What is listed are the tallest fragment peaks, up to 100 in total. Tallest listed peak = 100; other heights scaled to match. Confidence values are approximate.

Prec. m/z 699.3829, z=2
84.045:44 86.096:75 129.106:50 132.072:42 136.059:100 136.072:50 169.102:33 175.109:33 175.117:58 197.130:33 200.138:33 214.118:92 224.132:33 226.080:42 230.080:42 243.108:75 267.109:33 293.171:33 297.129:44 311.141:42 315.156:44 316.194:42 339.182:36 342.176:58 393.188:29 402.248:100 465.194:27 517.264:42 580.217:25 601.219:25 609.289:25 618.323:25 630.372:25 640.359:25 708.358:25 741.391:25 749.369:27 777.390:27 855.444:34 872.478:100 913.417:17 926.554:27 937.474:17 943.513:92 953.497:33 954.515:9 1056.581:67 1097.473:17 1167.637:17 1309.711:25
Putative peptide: VNQLANQIDNLR - 99%
Modified residues: none | Elemental formula: C58H100N20O20 | Theoretical neutral mass: 1396.7423 Da | Error: +6.4 ppm | Precursor neutral mass: 1396.751 Da | Order taken from the database: V1-N2, A5-I8, N10-L11
Identified fragments:
ion	m/z
imm. Q-NH3	84.045
imm. L/I	86.096
y1	175.117
b2	214.118
b3	342.176
y3	402.248
y4	517.264
y6-NH3	741.391
y7-NH3	855.444
y8	943.513
y9	1056.581

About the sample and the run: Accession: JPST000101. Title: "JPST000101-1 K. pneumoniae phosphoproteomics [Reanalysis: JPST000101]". The sample was taken from Klebsiella pneumoniae. Sample conditions: extract: phosphopeptide enrichment. For digestion, trypsin was used. The data come from TripleTOF 5600.